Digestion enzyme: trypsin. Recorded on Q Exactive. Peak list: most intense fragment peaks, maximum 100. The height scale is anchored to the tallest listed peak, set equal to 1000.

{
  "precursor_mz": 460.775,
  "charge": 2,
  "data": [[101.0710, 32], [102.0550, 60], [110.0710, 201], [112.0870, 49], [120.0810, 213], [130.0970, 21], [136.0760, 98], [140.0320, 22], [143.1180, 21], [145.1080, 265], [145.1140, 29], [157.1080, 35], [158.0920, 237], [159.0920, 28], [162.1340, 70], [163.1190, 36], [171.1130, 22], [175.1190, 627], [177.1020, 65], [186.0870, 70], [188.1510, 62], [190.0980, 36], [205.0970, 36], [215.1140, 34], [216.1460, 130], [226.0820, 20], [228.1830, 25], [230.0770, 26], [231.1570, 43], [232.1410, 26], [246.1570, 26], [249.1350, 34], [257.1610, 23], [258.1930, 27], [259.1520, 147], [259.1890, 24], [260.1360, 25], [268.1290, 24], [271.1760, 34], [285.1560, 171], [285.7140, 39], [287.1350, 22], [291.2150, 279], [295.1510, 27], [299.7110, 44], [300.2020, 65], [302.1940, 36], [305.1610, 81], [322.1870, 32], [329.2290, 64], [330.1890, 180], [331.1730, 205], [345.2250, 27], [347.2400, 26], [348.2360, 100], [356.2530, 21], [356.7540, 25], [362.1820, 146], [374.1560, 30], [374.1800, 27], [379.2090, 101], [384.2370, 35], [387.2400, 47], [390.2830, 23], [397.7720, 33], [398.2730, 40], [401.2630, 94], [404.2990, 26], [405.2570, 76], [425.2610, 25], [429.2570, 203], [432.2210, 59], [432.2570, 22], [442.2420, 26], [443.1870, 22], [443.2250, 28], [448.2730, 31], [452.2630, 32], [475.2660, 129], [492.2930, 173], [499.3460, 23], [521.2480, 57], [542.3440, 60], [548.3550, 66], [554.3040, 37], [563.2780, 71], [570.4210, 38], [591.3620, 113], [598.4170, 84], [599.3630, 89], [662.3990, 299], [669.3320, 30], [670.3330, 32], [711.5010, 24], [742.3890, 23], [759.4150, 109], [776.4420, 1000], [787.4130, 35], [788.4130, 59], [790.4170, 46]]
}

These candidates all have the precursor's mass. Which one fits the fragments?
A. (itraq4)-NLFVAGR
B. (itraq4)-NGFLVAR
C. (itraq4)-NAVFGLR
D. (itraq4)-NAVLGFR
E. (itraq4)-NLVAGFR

Option D. For the b and y ions, the match counts are 4 for A, 5 for B, 8 for C, 11 for D and 7 for E.

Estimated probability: 0.99
Annotated peaks: R-NH3 immonium (112.0870); F immonium (120.0810); cleaved tag (145.1080); y1-H2O+ (157.1080); y1-NH3+ (158.0920); y1+ (175.1190); a1+ (231.1570); b1+ (259.1520); a2+ (302.1940); y2-NH3+ (305.1610); y2+ (322.1870); b2+ (330.1890); y3-NH3+ (362.1820); y3+ (379.2090); a3+ (401.2630); b3+ (429.2570); prec-NH3++ (452.2630); y4-NH3+ (475.2660); y4+ (492.2930); b4+ (542.3440); y5+ (591.3620); b5+ (599.3630); y6+ (662.3990)